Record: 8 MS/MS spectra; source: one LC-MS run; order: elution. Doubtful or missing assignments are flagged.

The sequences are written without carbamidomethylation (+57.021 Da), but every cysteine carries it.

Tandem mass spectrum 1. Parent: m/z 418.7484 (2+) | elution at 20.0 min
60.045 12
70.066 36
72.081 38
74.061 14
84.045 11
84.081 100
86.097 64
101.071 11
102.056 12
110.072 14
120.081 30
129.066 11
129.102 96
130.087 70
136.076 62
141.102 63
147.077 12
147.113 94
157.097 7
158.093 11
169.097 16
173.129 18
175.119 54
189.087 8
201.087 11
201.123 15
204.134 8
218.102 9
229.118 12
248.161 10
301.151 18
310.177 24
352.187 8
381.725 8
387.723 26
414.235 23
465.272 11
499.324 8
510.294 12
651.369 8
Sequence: unknown
Observed mass: 835.482 Da

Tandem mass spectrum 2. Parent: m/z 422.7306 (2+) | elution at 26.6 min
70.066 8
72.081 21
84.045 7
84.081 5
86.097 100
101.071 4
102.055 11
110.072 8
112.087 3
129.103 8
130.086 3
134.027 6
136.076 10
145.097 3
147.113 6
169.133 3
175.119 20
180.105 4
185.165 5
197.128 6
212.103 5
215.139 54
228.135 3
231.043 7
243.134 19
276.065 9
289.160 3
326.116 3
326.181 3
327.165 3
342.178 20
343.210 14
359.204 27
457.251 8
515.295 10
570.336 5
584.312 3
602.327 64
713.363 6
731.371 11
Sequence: IESKDPR, 65%
Observed mass: 843.447 Da
Fragment annotation: imm P 70.07, imm E-18 84.05, imm K-17 84.08, imm L/I 86.10, imm E 102.06, imm R-17 112.09, y1 175.12, a2 215.14, b2 243.13, b6-17^2+ 327.17, y4 515.30, y5-18 584.31, y5 602.33, y6-18 713.36, y6 731.37

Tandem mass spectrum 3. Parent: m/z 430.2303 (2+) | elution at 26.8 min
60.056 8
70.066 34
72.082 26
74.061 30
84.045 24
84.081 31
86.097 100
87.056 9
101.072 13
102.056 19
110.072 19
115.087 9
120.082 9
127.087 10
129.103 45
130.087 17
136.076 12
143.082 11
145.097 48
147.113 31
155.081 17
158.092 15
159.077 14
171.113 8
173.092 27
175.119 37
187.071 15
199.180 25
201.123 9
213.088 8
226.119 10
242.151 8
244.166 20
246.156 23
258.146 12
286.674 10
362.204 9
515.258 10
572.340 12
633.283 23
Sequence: LIEEEAR, 45%
Observed mass: 858.446 Da
Fragment annotation: imm E-18 84.05, imm L/I 86.10, imm E 102.06, y1-17 158.09, y1 175.12, a2 199.18, y2 246.16, y5 633.28

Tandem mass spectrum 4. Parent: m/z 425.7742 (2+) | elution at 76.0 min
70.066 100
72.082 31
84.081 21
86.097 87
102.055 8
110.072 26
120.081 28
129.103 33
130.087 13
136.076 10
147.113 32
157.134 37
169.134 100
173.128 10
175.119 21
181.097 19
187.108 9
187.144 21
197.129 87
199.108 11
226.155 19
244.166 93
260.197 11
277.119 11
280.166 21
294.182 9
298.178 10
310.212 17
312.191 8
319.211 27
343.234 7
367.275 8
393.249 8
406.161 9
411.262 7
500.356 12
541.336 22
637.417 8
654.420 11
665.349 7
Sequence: VLPPLSPK, 35%; else VPLPLSPK, 10%
Observed mass: 849.534 Da
Fragment annotation for the leading candidate: imm P 70.07, imm V 72.08, imm K-17 84.08, imm L/I 86.10, y1-18 129.10, y1-17 130.09, y1 147.11, y2-18 226.16, y2 244.17, int. PLS-18 280.17, int. PLS 298.18, b3 310.21, y5 541.34

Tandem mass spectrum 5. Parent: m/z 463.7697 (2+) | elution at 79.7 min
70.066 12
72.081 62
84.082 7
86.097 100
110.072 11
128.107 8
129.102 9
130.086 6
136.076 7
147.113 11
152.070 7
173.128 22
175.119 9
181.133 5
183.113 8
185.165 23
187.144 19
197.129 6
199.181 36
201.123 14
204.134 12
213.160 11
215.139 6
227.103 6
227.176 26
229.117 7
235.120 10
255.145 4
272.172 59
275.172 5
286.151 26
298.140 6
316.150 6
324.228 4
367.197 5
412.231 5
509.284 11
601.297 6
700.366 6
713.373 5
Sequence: no reliable match
Observed mass: 925.525 Da

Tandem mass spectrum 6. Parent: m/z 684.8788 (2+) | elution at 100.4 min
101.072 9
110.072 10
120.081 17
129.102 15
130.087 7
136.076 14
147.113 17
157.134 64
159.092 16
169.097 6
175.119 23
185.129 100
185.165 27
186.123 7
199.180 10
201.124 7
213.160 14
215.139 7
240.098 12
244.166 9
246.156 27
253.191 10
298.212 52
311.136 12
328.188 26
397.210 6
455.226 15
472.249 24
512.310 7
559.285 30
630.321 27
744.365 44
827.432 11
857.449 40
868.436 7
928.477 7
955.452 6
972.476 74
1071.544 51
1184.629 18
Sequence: unidentified
Observed mass: 1367.743 Da

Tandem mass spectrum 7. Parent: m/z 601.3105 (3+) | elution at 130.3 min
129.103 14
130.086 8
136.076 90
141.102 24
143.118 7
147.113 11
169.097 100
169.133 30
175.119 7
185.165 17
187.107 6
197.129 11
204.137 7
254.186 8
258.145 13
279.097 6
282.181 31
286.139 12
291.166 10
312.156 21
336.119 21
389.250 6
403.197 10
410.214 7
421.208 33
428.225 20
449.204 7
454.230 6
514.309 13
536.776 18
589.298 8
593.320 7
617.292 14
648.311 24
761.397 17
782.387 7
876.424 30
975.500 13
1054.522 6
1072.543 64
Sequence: not identified
Observed mass: 1800.910 Da

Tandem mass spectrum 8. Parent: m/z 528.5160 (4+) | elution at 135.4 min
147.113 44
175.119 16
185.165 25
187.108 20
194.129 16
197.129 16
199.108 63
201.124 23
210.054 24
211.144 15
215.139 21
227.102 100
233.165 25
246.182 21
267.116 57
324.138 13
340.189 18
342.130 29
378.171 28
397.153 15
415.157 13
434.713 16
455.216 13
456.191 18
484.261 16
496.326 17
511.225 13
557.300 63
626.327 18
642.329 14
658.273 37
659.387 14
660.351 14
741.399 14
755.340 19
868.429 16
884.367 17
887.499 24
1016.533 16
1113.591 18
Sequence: unknown
Observed mass: 2110.035 Da

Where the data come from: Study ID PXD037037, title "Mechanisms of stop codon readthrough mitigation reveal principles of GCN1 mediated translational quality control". Species listed for the study: Caenorhabditis elegans and Homo sapiens. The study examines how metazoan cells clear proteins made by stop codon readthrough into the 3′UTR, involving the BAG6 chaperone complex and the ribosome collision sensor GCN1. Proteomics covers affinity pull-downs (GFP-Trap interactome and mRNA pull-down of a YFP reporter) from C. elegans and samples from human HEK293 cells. Worm lysates were used for GFP-Trap or UV-crosslinked biotinylated-probe mRNA pull-down. Bound proteins were digested on-bead with the iST kit (trypsin) and measured label-free on a Q Exactive HF. Protein cleavage by trypsin. Mass spectrometer Q Exactive HF, fragmentation HCD.